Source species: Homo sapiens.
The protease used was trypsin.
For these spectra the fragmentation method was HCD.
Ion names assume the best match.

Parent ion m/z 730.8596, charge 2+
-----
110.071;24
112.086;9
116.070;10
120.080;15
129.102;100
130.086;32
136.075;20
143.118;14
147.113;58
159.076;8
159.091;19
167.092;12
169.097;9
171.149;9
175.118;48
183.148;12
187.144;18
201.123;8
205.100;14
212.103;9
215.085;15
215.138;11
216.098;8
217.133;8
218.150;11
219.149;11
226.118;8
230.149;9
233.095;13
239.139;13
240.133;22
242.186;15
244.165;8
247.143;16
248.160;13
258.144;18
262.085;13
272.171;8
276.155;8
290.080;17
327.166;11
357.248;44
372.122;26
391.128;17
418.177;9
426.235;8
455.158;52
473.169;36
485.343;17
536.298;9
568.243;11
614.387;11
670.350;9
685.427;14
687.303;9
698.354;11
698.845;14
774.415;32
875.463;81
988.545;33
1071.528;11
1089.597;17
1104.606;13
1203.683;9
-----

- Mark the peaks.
  147.113 y1, 357.248 y3, 485.343 y4, 614.387 y5, 774.415 y6, 875.463 y7, 988.545 y8, 1089.597 y9, 372.122 b3, 473.169 b4, 687.303 b6, 129.102 y1-H2O, 130.086 y1-NH3, 242.186 y2-H2O, 536.298 y9-H2O^2, 455.158 b4-H2O, 568.243 b5-H2O, 391.128 int. TC[Carbamidomethyl]E, 418.177 int. C[Carbamidomethyl]EK

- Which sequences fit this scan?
  [Gln->pyro-Glu]-QEMTLTC[Carbamidomethyl]EKPIK, 0.99

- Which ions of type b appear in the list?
  b3, b4 and b6.